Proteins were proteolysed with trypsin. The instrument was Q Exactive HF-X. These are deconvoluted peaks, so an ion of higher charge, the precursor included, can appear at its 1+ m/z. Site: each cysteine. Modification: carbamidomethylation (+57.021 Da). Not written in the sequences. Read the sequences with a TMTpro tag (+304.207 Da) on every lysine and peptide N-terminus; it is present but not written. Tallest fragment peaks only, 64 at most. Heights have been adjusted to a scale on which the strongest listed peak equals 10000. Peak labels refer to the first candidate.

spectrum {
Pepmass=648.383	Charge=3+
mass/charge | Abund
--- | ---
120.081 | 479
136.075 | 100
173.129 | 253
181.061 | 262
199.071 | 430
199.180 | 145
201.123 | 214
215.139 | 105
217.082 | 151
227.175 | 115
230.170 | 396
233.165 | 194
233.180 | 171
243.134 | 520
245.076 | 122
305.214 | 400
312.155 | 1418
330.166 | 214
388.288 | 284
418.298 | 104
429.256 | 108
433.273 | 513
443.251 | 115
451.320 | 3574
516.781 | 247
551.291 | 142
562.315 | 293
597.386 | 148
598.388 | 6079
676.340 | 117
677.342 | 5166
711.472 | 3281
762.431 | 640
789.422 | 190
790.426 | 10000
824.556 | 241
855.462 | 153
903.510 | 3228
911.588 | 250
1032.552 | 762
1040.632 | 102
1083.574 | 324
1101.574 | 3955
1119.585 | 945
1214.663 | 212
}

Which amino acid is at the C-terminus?
Lysine (K).

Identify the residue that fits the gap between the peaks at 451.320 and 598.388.
The separation is 147.068, consistent with phenylalanine (F) at residue mass 147.068.

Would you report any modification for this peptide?
Negative.

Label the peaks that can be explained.
y1 = 451.320, y2 = 598.388, y3 = 711.472, y4 = 824.556, y5 = 911.588, y6 = 1040.632, b1 = 433.273, b2 = 562.315, b3 = 677.342, b4 = 790.426, b5 = 903.510, b6 = 1032.552, b7 = 1119.585, b7-H2O = 1101.574, b8-H2O = 1214.663, a4 = 762.431, SI-CO internal = 173.129, ES-H2O internal = 199.071, II-CO internal = 199.180, SI internal = 201.123, IE-CO internal = 215.139, ES internal = 217.082, II internal = 227.175, IE internal = 243.134, ED internal = 245.076, IES-H2O internal = 312.155, IES internal = 330.166, IIES internal = 443.251, Imm-F = 120.081, whole tag = 305.214

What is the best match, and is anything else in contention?
QEDIIESILFK
Confidence: 99%

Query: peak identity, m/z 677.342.
m/z 677.342 is identified as b3, representing the first 3 residues (QED), charge 1+.

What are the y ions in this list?
y1, y2, y3, y4, y5 and y6.